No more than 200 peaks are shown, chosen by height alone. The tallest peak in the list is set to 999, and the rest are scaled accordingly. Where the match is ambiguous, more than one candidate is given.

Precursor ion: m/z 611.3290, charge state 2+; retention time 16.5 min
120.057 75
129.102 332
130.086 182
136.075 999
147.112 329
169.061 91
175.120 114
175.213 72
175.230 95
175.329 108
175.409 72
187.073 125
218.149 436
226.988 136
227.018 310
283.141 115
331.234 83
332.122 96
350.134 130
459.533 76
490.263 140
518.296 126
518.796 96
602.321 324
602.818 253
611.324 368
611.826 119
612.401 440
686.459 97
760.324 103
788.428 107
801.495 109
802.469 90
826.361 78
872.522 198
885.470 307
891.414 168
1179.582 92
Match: EGYADKNLIAK (confidence 0.99)
Chemical formula: C54H88N14O18
Precursor error: +2.7 ppm
Intensity explained: 66%
Bonds covered: 7 of 10
Source protein: Protein BUD31 homolog (BUD31, P41223)
Residues: 81-91
Precursor neutral mass: 1220.643 Da
Stretches of unproven order: E1-G2, K6-L8
Annotation: 147.112 -> y1 | 218.149 -> y2 | 331.234 -> y3 | 686.459 -> y6 | 801.495 -> y7 | 872.522 -> y8 | 518.296 -> y9 2+ | 187.073 -> b2 | 350.134 -> b3 | 891.414 -> b8 | 129.102 -> y1-H2O | 130.086 -> y1-NH3 | 169.061 -> b2-H2O | 332.122 -> b3-H2O | 760.324 -> b7-H2O | 602.321 -> prec-H2O 2+ | 611.324 -> prec 2+ | 136.075 -> imm(Y) | 518.796 -> y9 2+ isotope | 602.818 -> prec-H2O 2+ isotope | 611.826 -> prec 2+ isotope

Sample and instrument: In terms of species, the sample is from Homo sapiens. Experimental condition: treatment: bait: KAT6A-P300 fusion. The peptides result from digestion with trypsin. MS/MS on Orbitrap Exploris 480, fragmentation by HCD.